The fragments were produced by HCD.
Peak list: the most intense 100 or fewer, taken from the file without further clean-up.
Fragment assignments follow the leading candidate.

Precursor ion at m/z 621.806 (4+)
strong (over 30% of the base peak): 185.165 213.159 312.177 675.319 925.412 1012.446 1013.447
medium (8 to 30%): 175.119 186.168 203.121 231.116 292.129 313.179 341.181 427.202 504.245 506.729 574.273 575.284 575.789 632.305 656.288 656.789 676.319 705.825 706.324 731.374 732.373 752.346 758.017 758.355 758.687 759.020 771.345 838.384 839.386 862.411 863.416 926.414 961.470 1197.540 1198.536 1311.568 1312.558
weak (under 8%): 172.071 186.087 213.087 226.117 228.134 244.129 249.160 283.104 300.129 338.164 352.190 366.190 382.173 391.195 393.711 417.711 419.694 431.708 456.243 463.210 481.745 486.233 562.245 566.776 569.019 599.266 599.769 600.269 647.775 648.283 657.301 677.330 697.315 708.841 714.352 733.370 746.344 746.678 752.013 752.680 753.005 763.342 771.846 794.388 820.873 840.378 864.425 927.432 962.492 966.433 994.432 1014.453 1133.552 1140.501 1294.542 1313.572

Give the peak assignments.
y1+ +R at 175.12; y2+ +H at 312.18; y3+ +D at 427.20; y4+ +F at 574.27; y5+ +T at 675.32; y5++ at 338.16; y6+ +Y at 838.38; y6++ at 419.69; y7+ +S at 925.41; y7++ at 463.21; y8+ +S at 1012.45; y8++ at 506.73; y9+ +Q at 1140.50; y10+ +G at 1197.54; y10++ at 599.27; y11+ +N at 1311.57; y11++ at 656.29; y12++ +V at 705.83; y13++ +M at 771.35; y14++ +V at 820.87; y16++ +YQ at 966.43; y19+++ +PDK at 758.02; b2+ +VL at 213.16; y5-H2O+ at 657.30; y8-H2O+ at 994.43; y9-NH3++ at 562.25; y11-NH3+ at 1294.54; y11-NH3++ at 647.78; y12-NH3++ at 697.32; a2+ at 185.17; internal NG at 172.07; internal GQ at 186.09; internal VM-CO at 203.12; internal PD at 213.09; internal QV at 228.13; internal VM at 231.12; internal DK at 244.13; internal YQ at 292.13; internal NGQ at 300.13; internal PDK at 341.18; internal YQV at 391.20; internal PDKY at 504.25; internal PDKYQ at 632.31; internal PDKYQV at 731.37; a2+ iso1 at 186.17; y2+ iso1 at 313.18; y10++ iso1 at 599.77; y10++ iso2 at 600.27; y11++ iso1 at 656.79; y5+ iso1 at 676.32; y12++ iso1 at 706.32; internal PDKYQV iso1 at 732.37; internal PDKYQV iso2 at 733.37; y19+++ iso1 at 758.36; y19+++ iso2 at 758.69; y19+++ iso3 at 759.02; y13++ iso1 at 771.85; y6+ iso1 at 839.39; y7+ iso1 at 926.41; y8+ iso1 at 1013.45; y8+ iso2 at 1014.45; y10+ iso1 at 1198.54

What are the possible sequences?
VLPDKYQVMVNGQSSYTFDHR
Match probability: 99%

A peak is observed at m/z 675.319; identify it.
The peak at m/z 675.319 is y5+: the last 5 residues (TFDHR), charge 1+.

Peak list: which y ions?
y1, y2, y3, y4, y5, y6, y7, y8, y9, y10, y11, y12, y13, y14, y16 and y19.